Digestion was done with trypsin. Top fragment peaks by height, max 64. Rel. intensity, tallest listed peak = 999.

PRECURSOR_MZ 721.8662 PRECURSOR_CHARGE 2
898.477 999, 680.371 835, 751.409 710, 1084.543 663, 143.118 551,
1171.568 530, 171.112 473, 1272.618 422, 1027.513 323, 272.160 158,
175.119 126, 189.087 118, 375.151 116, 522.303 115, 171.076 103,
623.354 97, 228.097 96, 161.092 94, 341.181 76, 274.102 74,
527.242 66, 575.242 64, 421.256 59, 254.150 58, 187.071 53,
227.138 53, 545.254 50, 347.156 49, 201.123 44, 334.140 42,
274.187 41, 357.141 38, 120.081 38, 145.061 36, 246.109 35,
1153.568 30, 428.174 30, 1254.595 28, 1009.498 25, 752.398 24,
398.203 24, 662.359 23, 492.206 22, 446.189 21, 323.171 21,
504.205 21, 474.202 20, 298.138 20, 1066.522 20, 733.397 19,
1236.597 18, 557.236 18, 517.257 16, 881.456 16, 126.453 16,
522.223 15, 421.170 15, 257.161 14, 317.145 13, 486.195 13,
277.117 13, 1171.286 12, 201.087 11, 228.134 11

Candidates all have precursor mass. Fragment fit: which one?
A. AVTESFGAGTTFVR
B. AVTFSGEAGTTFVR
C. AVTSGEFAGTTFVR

C, which is AVTSGEFAGTTFVR. Matched b and y ion counts: 11 for A, 11 for B and 15 for C.

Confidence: high
Peak assignments: 120.081 = imm(F), 143.118 = a2, 145.061 = int. SG, 161.092 = int. TS-CO, 171.076 = int. TS-H2O, 171.112 = b2, 175.119 = y1, 187.071 = int. GE, 189.087 = int. TS, 201.123 = int. VT, 228.097 = int. TSG-H2O, 246.109 = int. TSG, 254.150 = b3-H2O, 257.161 = y2-NH3, 272.160 = b3, 274.102 = int. SGE, 274.187 = y2, 277.117 = int. EF, 334.140 = int. GEF, 341.181 = b4-H2O, 375.151 = int. TSGE, 398.203 = b5-H2O, 421.170 = int. SGEF, 421.256 = y3, 517.257 = a6, 522.303 = y4, 527.242 = b6-H2O, 545.254 = b6, 623.354 = y5, 662.359 = y6-H2O, 680.371 = y6, 733.397 = y7-H2O, 751.409 = y7, 881.456 = y8-NH3, 898.477 = y8, 1027.513 = y9, 1066.522 = y10-H2O, 1084.543 = y10, 1153.568 = y11-H2O, 1171.568 = y11, 1272.618 = y12